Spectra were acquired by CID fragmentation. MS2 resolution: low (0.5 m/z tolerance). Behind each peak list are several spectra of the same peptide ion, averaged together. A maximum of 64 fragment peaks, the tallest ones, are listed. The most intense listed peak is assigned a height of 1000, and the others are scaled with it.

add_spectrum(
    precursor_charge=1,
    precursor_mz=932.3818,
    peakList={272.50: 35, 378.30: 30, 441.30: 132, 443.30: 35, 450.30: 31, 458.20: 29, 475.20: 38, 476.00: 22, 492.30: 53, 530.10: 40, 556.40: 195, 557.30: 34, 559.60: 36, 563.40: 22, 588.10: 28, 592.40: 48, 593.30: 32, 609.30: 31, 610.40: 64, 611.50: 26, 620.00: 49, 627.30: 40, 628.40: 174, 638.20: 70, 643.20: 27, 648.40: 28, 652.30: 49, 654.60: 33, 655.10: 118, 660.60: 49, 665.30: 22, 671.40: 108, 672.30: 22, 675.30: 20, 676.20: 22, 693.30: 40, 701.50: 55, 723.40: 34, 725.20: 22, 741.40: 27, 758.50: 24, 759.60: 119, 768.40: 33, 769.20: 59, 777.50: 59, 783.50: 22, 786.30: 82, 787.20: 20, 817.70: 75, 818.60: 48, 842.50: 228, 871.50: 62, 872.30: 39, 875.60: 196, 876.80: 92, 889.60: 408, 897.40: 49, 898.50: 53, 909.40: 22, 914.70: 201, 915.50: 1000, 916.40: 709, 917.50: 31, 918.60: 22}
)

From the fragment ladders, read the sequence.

The precursor ion (m/z 932.3818, charge 1+) has a neutral mass of 931.375 Da.

y ladder as read from the C-terminus, with water plus a proton (19.018) as the base:
y? 441.30: +422.28 = a gap (residues unknown)
y? 556.40: +115.10 = D
y? 671.40: +115.00 = D
MH+ exceeds the last y ion by 260.98, corresponding to possibly F + N, or M(+15.99) + N (order not shown)

b ions in order from the N-terminus, measured from a proton (1.007):
b? 655.10: +654.09 = a gap (residues unknown)
b? 786.30: +131.20 = M
MH+ - H2O - last b ion: 128.07 = K/Q

The complement of y 441.30 lies 163.01 from b 655.10: Y

Reading, N- to C-terminus: {260.98}DDYM(K/Q) (unresolved stretches are given as masses).

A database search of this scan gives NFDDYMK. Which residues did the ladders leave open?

Gap 260.98 -> NF (261.111)
Peptide mass: 931.375 Da (calculated).

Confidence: very high, 99%
Peak annotations:
mz,ion
915.50,parent-NH3
556.40,y_4
441.30,y_3
655.10,b_5
671.40,y_5
786.30,b_6
557.30,y_4+i
672.30,y_5+i
787.20,b_6+i